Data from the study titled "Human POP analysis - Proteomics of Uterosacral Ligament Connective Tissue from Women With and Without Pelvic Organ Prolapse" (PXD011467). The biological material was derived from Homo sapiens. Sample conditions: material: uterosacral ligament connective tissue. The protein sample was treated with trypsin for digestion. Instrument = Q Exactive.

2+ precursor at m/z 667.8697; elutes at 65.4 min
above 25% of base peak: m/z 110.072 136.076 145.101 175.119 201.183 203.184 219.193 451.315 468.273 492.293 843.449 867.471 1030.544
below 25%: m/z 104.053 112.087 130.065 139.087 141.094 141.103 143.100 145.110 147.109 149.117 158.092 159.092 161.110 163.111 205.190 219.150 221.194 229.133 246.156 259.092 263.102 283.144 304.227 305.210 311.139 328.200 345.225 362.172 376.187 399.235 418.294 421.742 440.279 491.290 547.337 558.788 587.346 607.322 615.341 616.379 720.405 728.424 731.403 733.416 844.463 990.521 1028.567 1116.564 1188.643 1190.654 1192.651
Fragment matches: y1 +R = 175.119 | y2 +A = 246.156 | y3 +V = 345.225 | y4 +F = 492.293 | y5 +D = 607.322 | y6 +I = 720.405 | y7 +F = 867.471 | b1 +(+304.21)-Y = 468.273 | b2 +F = 615.341 | b3 +I = 728.424 | b4 +D = 843.449 | b5 +F = 990.521 | y1-NH3 = 158.092 | y2-NH3 = 229.133 | y3-NH3 = 328.200 | a1 = 440.279 | a2 = 587.346 | int DFV = 362.172 | int FID = 376.187 | imm. R-NH3 = 112.087 | imm. Y = 136.076 | whole tag = 305.210
Assignment: (+304.21)-YFIDFVAR
Probability correct: 0.99
PTMs: an iTRAQ 8-plex tag on the N-terminus | Chemical formula: C58[13C]7H95N14[15N]O15 | Calculated mass: 1333.7337 Da | Explained intensity: 41% | Bonds covered: 7 of 7 | Protein match: Kininogen-1 (KNG1, P01042) | Protein positions: 317-324 | Observed mass: 1333.725 Da